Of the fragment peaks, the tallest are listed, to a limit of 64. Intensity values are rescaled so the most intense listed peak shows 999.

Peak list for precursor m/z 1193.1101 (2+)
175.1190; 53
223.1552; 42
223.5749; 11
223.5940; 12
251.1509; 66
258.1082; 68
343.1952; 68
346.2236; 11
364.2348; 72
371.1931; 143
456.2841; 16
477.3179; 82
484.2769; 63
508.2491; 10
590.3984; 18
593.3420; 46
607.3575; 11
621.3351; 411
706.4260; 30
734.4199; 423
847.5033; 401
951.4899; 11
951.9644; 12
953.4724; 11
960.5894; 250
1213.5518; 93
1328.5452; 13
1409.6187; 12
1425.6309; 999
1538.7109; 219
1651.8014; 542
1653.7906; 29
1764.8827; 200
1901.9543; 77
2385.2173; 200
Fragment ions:
m/z 175.1190: y1
m/z 953.4724: y7
m/z 1213.5518: y9
m/z 1425.6309: y11
m/z 1538.7109: y12
m/z 1651.8014: y13
m/z 1764.8827: y14
m/z 1901.9543: y15
m/z 258.1082: b3
m/z 371.1931: b4
m/z 484.2769: b5
m/z 621.3351: b6
m/z 734.4199: b7
m/z 847.5033: b8
m/z 960.5894: b9
m/z 951.9644: b17-NH3^2+
m/z 343.1952: a4
m/z 456.2841: a5
m/z 593.3420: a6
m/z 706.4260: a7
m/z 2385.2173: precursor
m/z 223.1552: int(IH-CO)
m/z 251.1509: int(IH)
m/z 364.2348: int(IIH)
m/z 477.3179: int(IIHI)
Call: AADIIHILIPDMEQEETYKR, probability 0.99
Elemental formula: C105H169N27O34S
Monoisotopic mass: 2384.2046 Da
Share of listed intensity explained: 97%
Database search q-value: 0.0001
From protein: Ketol-acid reductoisomerase (NADP(+)) (ilvC, A0A060HPS6)
Residues: 74-93
Residues whose order the peaks leave open: A1-D3, P10-D11, M12-E13, Q14-K19

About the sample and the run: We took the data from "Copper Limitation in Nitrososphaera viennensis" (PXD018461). Sample origin: Nitrososphaera viennensis EN76. Conditions of this sample: strain: EN76; material: cells; treatment: copper limitation (TETA chelator); time: 13 days; extract: TRIzol protein extract. Proteolysis: trypsin. The data come from Q Exactive Plus. Note that fragments of known charge are reported as if singly charged.